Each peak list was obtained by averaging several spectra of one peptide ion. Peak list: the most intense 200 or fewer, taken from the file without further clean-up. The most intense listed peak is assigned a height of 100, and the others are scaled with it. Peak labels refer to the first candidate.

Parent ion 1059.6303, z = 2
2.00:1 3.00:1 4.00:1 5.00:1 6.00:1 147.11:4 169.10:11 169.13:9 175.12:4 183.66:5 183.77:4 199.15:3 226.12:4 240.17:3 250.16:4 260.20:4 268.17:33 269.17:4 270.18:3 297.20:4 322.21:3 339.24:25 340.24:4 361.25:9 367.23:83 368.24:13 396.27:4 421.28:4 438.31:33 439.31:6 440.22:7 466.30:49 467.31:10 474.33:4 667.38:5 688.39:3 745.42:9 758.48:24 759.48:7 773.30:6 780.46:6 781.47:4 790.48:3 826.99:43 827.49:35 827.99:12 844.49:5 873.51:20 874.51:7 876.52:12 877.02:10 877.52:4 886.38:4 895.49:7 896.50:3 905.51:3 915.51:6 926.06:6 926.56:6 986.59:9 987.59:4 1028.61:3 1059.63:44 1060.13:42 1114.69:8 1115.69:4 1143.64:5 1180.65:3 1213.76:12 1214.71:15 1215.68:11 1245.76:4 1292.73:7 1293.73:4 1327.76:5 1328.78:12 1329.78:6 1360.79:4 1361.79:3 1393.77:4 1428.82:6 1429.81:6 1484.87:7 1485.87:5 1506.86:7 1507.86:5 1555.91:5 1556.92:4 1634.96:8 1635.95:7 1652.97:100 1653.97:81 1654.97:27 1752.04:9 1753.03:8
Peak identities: 147.11 = y1, 260.20 = y2, 361.25 = y3, 474.33 = y4, 758.48 = y7, 873.51 = y8, 986.59 = y9, 1114.69 = y10, 1213.76 = y11, 1328.78 = y12, 1484.87 = y14, 1555.91 = y15, 1652.97 = y16, 826.99 = y16++, 1752.04 = y17, 876.52 = y17++, 926.06 = y18++, 169.10 = b2, 268.17 = b3, 367.23 = b4, 466.30 = b5, 790.48 = b9, 905.51 = b10, 1245.76 = b13, 1360.79 = b14, 1634.96 = y16-H2O, 250.16 = b3-H2O, 240.17 = a3, 339.24 = a4, 438.31 = a5, 877.52 = a10, 1059.63 = prec++, 199.15 = VV internal, 226.12 = PAG internal, 440.22 = PAGVD internal, 269.17 = b3 isotope, 340.24 = a4 isotope, 368.24 = b4 isotope, 439.31 = a5 isotope, 467.31 = b5 isotope, 759.48 = y7 isotope, 827.49 = y16++ isotope, 827.99 = y16++ 2nd isotope, 874.51 = y8 isotope, 877.02 = y17++ isotope, 926.56 = y18++ isotope, 987.59 = y9 isotope, 1060.13 = prec++ isotope, 1115.69 = y10 isotope, 1329.78 = y12 isotope, 1361.79 = b14 isotope, 1485.87 = y14 isotope, 1556.92 = y15 isotope, 1635.95 = y16-H2O isotope, 1653.97 = y16 isotope, 1654.97 = y16 2nd isotope, 1753.03 = y17 isotope
Match: APVVVPAGVDVKIN[+0.9840]GQVITIK, probability 99%
Mods: deamidation on N14; Organism: Escherichia coli; Order not fixed by the main ion series: A1-P2, G8-V9, G15-V17

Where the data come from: Derived from Escherichia coli. Fragmentation: HCD.